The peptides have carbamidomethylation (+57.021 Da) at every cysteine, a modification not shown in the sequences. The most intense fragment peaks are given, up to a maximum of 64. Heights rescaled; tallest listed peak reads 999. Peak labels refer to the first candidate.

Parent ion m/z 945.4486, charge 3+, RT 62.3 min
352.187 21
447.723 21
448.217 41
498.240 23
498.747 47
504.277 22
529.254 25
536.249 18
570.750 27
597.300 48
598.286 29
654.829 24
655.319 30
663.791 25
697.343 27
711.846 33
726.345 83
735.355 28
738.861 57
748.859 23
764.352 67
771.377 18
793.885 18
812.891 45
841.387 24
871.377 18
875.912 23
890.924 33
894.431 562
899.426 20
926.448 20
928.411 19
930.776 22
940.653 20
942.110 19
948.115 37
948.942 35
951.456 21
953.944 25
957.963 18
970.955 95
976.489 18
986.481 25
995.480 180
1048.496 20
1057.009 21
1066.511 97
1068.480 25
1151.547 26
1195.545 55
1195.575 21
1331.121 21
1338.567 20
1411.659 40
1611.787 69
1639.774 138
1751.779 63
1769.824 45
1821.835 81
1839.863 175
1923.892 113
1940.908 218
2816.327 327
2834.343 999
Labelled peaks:
597.30 → y5+
726.35 → y6+
894.43 → y8+
447.72 → y8++
995.48 → y9+
498.24 → y9++
1066.51 → y10+
1195.55 → y11+
598.29 → y11++
654.83 → y12++
711.85 → y13++
536.25 → b4+
735.36 → b6+
1639.77 → b14+
1839.86 → b16+
1940.91 → b17+
970.96 → b17++
1048.50 → y10-H2O+
926.45 → y17-H2O++
1751.78 → b15-NH3+
875.91 → b15-H2O++
1821.84 → b16-H2O+
1923.89 → b17-NH3+
1611.79 → a14+
2834.34 → p+
448.22 → int. GNLY
Peptide candidates:
1. MKEFQAETGNLYNLEATPAEGTTYR, 90%
Chemical formula: C123H188N32O43S | Calculated mass: 2833.3229 Da | Mass error: +0.4 ppm | Protein match: Anaerobic ribonucleoside-triphosphate reductase (Fjoh_4058, A5FCK4) | Protein's organism: Flavobacterium johnsoniae | Order not fixed by the main ion series: M1-F4, Q5-A6, E7-Y12, P18-A19, G21-R25

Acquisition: Sample origin: Flavobacterium johnsoniae. Sample details: medium: CYE medium. Cleavage enzyme: trypsin. The peptides were measured on timsTOF Pro.